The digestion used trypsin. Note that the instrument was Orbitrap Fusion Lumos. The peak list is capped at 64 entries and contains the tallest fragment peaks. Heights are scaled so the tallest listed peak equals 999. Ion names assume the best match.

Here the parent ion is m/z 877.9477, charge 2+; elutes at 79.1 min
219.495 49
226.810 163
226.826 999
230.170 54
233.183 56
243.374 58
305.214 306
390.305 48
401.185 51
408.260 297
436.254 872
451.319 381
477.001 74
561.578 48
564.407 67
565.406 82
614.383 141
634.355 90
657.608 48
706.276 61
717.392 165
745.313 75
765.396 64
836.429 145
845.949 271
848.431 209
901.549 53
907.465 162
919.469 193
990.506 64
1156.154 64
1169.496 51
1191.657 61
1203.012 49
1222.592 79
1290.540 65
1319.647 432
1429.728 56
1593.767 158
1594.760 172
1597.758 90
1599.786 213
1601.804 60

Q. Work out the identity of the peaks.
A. y1 +K[TMTpro] 451.319, y2 +Y 614.383, y3 +C 717.392, y4 +M 848.431, y5 +A 919.469, y6 +A 990.506, y8 +TM 1222.592, y9 +P 1319.647, b1 +[TMTpro]-M 436.254, b3 +PT 634.355, b4 +M 765.396, b5 +A 836.429, b6 +A 907.465, a1 408.260, int. PTMA 401.185, tag ion 305.214

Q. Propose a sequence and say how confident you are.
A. [TMTpro]-MPTMAAMCYK[TMTpro], confident

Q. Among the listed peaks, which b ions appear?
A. b1, b3, b4, b5 and b6.

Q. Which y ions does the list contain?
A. y1, y2, y3, y4, y5, y6, y8 and y9.

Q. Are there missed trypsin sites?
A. None present.